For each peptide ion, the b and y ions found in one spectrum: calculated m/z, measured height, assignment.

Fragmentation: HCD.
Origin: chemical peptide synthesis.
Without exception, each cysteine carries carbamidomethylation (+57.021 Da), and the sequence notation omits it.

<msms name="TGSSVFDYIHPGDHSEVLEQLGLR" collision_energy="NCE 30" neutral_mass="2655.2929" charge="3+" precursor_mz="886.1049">
<MZ>159.076 175.119 246.108 333.140 345.224 432.209 586.367 640.852 694.304 715.410 726.876 775.402 828.494 843.932 900.474 927.562 982.005 1039.519 1056.605 1107.510 1113.053 1143.637 1162.587 1206.103 1249.619 1278.130 1280.696 1395.723 1452.744 1549.797 1686.856</MZ>
<int>13 2 8 6 2 3 6 2 2 7 6 70 13 36 9 10 25 41 5 5 100 12 15 14 10 4 14 2 5 33 2</int>
<assignment>"b2" "y1" "b3" "b4" "y3" "b5" "y5" "y11^2" "b7" "y6" "y13^2" "y14^2" "y7" "y15^2" "y16^2" "y8" "y17^2" "y18^2" "y9" "b10" "y19^2" "y10" "y20^2" "y21^2" "y22^2" "y23^2" "y11" "y12" "y13" "y14" "y15"</assignment>
</msms>

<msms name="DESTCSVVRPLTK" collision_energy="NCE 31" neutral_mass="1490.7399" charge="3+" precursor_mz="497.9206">
<MZ>147.113 245.077 248.160 307.703 332.109 357.237 361.245 406.771 450.287 458.297 530.303 580.826 614.398 624.342 688.864 713.467 812.535 899.567 1059.598</MZ>
<int>12 43 12 2 4 3 1 5 18 13 58 37 17 100 2 27 12 30 13</int>
<assignment>"y1" "b2" "y2" "y5^2" "b3" "y6^2" "y3" "y7^2" "y8^2" "y4" "y9^2" "y10^2" "y5" "y11^2" "y12^2" "y6" "y7" "y8" "y9"</assignment>
</msms>

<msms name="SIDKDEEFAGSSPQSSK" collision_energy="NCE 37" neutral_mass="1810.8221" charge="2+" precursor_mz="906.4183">
<MZ>147.113 201.123 234.145 316.150 321.177 444.245 449.235 546.288 559.272 633.320 688.315 720.352 748.847 777.374 806.360 817.357 848.411 964.426 995.479 1035.463 1124.522 1253.564 1368.591 1611.713</MZ>
<int>14 18 15 8 37 2 8 100 17 26 8 13 3 40 3 7 28 3 23 2 9 6 9 2</int>
<assignment>"y1" "b2" "y2" "b3" "y3" "b4" "y4" "y5" "b5" "y6" "b6" "y7" "y14^2" "y8" "y15^2" "b7" "y9" "b8" "y10" "b9" "y11" "y12" "y13" "y15"</assignment>
</msms>

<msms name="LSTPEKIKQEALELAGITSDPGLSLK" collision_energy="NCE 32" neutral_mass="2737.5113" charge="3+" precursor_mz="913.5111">
<MZ>147.113 201.123 260.197 302.171 347.229 460.313 517.334 528.266 577.824 613.343 614.387 656.361 669.885 729.414 734.406 769.445 790.948 816.446 826.467 854.978 897.540 911.520 917.494 1005.560 1025.599 1030.578 1063.073 1087.599 1154.642 1158.636 1219.181 1225.679 1271.721 1338.763 1400.763 1467.805 1513.847</MZ>
<int>3 7 2 1 8 2 2 2 1 3 100 4 4 5 6 6 5 9 3 4 2 1 26 1 2 7 1 34 2 19 1 3 6 2 3 2 1</int>
<assignment>"y1" "b2" "y2" "b3" "y3" "y4" "y5" "b5" "b10^2" "b11^2" "y6" "b6" "b12^2" "y7" "b13^2" "b7" "b14^2" "y8" "b15^2" "b16^2" "b8" "b17^2" "y9" "b19^2" "b9" "y10" "b20^2" "y11" "b10" "y12" "y23^2" "b11" "y13" "b12" "y14" "b13" "y15"</assignment>
</msms>

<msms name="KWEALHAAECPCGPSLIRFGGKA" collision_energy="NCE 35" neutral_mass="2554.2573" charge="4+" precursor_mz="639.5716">
<MZ>218.150 240.134 332.193 383.206 418.724 454.243 479.261 518.764 523.311 551.822 598.779 628.345 631.837 635.362 680.364 748.446 760.379 765.404 836.441 861.531 948.562 964.467 1036.521 1045.615 1102.637 1196.552 1262.667 1359.720</MZ>
<int>17 20 12 100 63 44 22 89 28 23 79 72 32 31 74 44 16 30 15 23 34 13 25 70 95 13 25 21</int>
<assignment>"y2" "y5^2" "y4" "b6^2" "b7^2" "b8^2" "y5" "b9^2" "y10^2" "y11^2" "b10^2" "b5" "y12^2" "y6" "y13^2" "y7" "y14^2" "b6" "b7" "y8" "y9" "y18^2" "b9" "y10" "y11" "b10" "y12" "y13"</assignment>
</msms>

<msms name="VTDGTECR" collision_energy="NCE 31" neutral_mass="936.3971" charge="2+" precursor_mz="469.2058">
<MZ>175.119 201.123 335.150 464.192 565.240 622.261 737.288 838.336</MZ>
<int>21 22 13 6 5 63 100 44</int>
<assignment>"y1" "b2" "y2" "y3" "y4" "y5" "y6" "y7"</assignment>
</msms>

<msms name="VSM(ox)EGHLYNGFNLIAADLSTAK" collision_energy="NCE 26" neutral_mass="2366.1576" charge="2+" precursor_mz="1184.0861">
<MZ>218.150 406.230 519.314 634.341 657.266 705.378 770.350 776.415 889.499 924.486 933.413 952.997 981.475 1017.518 1047.456 1091.036 1116.626 1134.552 1251.546 1320.716 1591.757 1597.822 1662.794 1710.906</MZ>
<int>17 42 68 35 70 53 100 100 29 36 52 34 23 15 26 18 20 31 19 30 41 72 17 36</int>
<assignment>"y2" "y4" "y5" "y6" "b6" "y7" "b7" "y8" "y9" "y17^2" "b8" "y18^2" "b18^2" "y19^2" "b9" "y20^2" "y11" "y21^2" "b11" "y13" "b14" "y15" "b15" "y16"</assignment>
</msms>

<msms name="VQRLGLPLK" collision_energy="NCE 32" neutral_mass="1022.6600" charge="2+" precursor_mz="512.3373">
<MZ>147.113 228.134 260.197 277.674 320.723 334.216 357.250 382.742 384.235 398.774 439.285 462.803 470.334 497.319 527.355 554.341 640.439 667.425 764.478 796.540 877.562 924.599</MZ>
<int>50 3 8 1 2 8 41 30 5 1 2 5 2 2 3 8 9 100 2 4 33 3</int>
<assignment>"y1" "b2" "y2" "b5^2" "y6^2" "b6^2" "y3" "b7^2" "b3" "y7^2" "b8^2" "y8^2" "y4" "b4" "y5" "b5" "y6" "b6" "b7" "y7" "b8" "y8"</assignment>
</msms>

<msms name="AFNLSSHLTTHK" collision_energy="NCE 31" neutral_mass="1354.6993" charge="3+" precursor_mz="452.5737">
<MZ>147.113 219.113 284.172 333.156 368.709 385.219 412.225 446.240 455.741 486.267 512.283 569.304 599.351 642.838 736.410 823.442 910.474</MZ>
<int>54 54 33 16 21 6 19 15 61 29 40 100 26 24 29 27 56</int>
<assignment>"y1" "b2" "y2" "b3" "y6^2" "y3" "y7^2" "b4" "y8^2" "y4" "y9^2" "y10^2" "y5" "y11^2" "y6" "y7" "y8"</assignment>
</msms>

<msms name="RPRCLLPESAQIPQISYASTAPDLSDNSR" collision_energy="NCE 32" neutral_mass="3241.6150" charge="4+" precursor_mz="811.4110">
<MZ>175.119 262.151 346.172 376.194 398.734 436.900 452.212 474.594 487.731 491.221 506.945 511.782 549.631 555.298 578.253 587.326 590.816 616.337 654.846 670.691 683.377 691.337 694.370 711.388 759.914 806.364 823.943 880.485 903.417 924.001 974.454 1005.533 1041.052 1084.568 1135.092 1162.533 1170.610 1233.571 1396.634 1483.666</MZ>
<int>5 1 1 13 2 2 31 2 4 3 3 2 5 1 13 6 3 9 35 1 1 26 3 100 2 11 51 16 98 23 16 10 8 3 3 11 5 6 1 1</int>
<assignment>"y1" "y2" "y6^2" "y3" "b6^2" "b11^3" "y8^2" "b12^3" "y9^2" "y4" "b13^3" "b8^2" "b14^3" "b9^2" "y5" "b15^3" "b10^2" "b16^3" "b11^2" "b17^3" "b5" "y6" "b18^3" "b12^2" "b13^2" "y7" "b14^2" "b15^2" "y8" "b16^2" "y9" "b17^2" "b18^2" "b19^2" "b20^2" "y11" "b21^2" "y12" "y13" "y14"</assignment>
</msms>